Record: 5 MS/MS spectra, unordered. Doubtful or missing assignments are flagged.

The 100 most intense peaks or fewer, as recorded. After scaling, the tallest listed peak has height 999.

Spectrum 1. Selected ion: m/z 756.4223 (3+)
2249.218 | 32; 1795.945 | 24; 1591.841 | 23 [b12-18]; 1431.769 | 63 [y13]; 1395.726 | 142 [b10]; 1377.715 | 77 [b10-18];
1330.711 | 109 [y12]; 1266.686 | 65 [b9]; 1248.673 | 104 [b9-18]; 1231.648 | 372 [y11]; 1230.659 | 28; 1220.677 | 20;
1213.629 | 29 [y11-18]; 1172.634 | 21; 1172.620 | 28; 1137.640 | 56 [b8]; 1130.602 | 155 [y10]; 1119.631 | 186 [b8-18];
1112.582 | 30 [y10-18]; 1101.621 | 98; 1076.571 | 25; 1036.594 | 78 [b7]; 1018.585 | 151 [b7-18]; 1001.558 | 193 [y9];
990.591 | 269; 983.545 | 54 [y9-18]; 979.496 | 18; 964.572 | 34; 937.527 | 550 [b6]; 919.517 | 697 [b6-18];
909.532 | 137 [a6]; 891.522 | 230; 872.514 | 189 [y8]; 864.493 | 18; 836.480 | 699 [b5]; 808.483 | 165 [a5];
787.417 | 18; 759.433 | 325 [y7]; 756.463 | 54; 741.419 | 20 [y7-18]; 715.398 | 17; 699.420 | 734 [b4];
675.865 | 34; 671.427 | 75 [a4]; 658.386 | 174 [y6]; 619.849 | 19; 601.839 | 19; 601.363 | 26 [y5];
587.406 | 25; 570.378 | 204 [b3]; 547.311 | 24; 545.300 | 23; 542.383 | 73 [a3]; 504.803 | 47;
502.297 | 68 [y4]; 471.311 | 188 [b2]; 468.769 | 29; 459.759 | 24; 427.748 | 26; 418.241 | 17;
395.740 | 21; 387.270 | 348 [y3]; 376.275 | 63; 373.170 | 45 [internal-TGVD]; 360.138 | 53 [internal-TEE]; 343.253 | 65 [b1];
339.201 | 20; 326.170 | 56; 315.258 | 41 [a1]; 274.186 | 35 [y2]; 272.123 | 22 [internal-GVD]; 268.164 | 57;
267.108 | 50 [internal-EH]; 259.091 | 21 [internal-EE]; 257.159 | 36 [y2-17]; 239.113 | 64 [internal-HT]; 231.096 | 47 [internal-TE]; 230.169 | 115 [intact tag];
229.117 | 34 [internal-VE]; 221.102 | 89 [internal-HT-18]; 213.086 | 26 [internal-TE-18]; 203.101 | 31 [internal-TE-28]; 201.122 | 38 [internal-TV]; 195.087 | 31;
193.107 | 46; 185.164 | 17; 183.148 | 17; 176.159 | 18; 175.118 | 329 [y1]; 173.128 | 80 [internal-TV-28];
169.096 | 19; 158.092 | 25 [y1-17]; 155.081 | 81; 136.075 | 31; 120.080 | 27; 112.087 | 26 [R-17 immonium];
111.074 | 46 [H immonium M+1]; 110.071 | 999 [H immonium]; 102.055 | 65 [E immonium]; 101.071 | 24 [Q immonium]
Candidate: [+229.1629]-LQVEHTVTEEITGVDLVR (prob. 99%)
Modifications: a TMT 6/10/11-plex tag on the N-terminus; Calculated monoisotopic mass: 2266.2372 Da; Mass error: +3.5 ppm; Order taken from the database: none

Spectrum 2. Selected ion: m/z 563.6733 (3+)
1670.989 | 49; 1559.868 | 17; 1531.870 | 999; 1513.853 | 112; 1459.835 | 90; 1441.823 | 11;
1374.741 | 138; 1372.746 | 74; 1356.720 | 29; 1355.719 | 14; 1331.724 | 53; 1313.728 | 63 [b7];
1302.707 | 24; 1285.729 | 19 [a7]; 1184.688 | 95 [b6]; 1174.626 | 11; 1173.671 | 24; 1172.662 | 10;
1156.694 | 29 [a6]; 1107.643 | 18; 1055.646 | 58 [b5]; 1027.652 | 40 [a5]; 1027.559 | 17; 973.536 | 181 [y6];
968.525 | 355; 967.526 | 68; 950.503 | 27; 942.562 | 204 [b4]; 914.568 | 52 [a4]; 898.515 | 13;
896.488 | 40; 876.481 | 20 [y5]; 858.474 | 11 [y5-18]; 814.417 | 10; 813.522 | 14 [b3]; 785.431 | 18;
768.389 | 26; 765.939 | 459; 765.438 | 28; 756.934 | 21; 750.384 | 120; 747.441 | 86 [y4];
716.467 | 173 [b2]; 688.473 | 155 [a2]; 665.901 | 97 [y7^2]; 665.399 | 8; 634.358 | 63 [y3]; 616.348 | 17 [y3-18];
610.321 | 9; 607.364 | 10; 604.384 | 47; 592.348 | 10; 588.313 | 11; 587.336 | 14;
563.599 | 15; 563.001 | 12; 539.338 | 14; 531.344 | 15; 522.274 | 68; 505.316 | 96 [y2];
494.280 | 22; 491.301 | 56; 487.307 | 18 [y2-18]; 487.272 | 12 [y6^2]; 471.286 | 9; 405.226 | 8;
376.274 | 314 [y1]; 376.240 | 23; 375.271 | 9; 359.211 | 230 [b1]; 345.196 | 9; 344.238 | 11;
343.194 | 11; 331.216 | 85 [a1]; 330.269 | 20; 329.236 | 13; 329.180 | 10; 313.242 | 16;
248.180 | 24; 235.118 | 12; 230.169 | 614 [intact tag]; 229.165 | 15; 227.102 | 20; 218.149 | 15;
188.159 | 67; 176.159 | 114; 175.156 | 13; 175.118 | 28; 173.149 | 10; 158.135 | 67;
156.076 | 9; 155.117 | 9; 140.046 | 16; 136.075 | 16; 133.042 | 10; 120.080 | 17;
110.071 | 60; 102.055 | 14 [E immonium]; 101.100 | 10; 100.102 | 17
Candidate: [+229.1629]-EK[+229.1629]PELEEK[+229.1629] (prob. 99%)
Modifications: a TMT 6/10/11-plex tag on the N-terminus, a TMT 6/10/11-plex tag on K2 and a TMT 6/10/11-plex tag on K8; Calculated monoisotopic mass: 1687.9965 Da; Mass error: +0.9 ppm; Order taken from the database: none

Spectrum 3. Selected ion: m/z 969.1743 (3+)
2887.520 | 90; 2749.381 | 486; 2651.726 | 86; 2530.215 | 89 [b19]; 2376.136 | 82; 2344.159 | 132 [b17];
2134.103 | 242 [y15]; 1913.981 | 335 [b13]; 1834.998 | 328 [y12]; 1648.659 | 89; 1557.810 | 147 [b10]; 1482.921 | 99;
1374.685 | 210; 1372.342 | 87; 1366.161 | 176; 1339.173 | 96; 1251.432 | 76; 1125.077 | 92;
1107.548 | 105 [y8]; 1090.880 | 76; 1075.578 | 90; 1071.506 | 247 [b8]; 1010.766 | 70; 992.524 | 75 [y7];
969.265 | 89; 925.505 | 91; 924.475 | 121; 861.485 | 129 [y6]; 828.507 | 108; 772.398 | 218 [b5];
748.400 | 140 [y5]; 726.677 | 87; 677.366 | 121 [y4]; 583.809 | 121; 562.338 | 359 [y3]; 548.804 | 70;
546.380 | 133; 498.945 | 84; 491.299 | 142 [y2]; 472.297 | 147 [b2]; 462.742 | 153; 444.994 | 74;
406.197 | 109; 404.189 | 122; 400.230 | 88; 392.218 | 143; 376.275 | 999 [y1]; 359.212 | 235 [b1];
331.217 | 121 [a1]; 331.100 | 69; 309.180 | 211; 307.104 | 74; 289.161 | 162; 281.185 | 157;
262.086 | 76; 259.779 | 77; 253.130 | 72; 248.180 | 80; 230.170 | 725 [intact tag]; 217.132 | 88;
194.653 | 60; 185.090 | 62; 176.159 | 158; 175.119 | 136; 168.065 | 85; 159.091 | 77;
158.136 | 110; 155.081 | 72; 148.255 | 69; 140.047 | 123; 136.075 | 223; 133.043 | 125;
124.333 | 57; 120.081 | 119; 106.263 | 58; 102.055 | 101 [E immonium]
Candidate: [+229.1629]-ELGENPSDK[+229.1629]EIQDMIADADK[+229.1629] (prob. 99%)
Modifications: a TMT 6/10/11-plex tag on the N-terminus, a TMT 6/10/11-plex tag on K9 and a TMT 6/10/11-plex tag on K20; Calculated monoisotopic mass: 2904.4995 Da; Mass error: +0.5 ppm; Order taken from the database: G3-N5, P6-D8, K9-E10, I11-Q12

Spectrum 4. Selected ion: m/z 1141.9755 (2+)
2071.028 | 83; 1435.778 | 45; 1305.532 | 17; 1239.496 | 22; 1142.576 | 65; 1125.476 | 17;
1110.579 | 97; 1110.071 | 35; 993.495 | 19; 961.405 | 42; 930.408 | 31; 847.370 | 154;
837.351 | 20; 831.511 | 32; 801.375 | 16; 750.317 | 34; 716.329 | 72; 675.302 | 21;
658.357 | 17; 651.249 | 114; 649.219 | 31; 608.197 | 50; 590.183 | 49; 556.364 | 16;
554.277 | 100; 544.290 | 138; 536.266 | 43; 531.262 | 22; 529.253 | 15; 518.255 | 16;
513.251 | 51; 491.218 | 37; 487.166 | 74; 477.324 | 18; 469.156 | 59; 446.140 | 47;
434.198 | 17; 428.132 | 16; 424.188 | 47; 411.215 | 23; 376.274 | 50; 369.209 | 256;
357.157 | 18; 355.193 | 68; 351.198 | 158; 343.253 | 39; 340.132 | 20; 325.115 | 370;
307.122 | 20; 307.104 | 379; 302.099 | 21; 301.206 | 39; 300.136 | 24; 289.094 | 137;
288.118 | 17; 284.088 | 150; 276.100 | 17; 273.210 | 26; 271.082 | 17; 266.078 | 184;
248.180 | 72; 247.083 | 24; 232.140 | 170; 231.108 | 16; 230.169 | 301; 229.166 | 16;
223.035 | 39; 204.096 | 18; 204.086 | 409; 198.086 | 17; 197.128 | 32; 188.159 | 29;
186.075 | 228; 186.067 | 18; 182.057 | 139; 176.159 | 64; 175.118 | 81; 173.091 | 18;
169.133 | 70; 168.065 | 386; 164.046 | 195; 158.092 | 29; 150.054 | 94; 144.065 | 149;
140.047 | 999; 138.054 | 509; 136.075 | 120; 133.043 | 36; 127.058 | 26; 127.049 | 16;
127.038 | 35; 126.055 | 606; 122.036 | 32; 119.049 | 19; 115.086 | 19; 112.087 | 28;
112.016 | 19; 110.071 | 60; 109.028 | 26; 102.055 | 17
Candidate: unidentified

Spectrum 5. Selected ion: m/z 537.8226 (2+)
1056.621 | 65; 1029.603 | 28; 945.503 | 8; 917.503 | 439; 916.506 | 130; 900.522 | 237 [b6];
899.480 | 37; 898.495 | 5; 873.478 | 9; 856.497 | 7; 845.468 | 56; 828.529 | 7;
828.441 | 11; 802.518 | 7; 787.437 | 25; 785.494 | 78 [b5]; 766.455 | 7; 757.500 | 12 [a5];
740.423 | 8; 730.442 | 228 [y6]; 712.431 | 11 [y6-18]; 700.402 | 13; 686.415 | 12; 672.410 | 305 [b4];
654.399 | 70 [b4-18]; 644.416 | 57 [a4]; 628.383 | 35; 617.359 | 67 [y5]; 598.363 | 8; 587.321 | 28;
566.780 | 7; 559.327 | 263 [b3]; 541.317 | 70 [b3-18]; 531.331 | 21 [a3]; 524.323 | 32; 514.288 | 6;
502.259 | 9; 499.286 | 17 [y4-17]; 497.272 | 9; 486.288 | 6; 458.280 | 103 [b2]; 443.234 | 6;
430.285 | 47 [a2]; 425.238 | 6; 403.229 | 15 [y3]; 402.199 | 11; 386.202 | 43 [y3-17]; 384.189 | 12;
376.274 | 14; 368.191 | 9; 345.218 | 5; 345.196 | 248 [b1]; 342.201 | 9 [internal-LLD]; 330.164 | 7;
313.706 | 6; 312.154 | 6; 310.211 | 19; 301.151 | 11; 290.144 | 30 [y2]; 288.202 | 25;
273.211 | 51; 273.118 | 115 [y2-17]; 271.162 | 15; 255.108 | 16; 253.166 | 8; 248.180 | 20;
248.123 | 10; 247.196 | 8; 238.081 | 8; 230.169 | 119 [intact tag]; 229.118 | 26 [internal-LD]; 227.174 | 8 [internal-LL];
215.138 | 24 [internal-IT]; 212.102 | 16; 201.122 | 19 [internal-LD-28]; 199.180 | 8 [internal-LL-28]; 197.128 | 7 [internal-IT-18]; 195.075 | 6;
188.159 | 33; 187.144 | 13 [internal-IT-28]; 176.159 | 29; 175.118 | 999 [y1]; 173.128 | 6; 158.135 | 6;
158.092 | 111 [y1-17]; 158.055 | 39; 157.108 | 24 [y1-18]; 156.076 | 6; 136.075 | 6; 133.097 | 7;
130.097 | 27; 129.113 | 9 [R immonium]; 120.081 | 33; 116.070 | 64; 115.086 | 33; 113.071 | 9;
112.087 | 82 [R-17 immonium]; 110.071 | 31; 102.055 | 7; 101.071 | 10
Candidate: [+229.1629]-DITLLDR (prob. 65%) or [+229.1629]-DITIIDR (prob. 25%)
Leucine and isoleucine cannot be told apart here.

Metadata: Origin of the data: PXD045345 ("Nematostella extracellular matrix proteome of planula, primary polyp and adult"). The biological source of the sample is Nematostella vectensis. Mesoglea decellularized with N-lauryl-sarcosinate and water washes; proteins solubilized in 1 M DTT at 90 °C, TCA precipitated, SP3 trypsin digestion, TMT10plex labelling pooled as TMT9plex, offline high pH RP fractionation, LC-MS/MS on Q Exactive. The protease here was trypsin. Acquired on Q Exactive.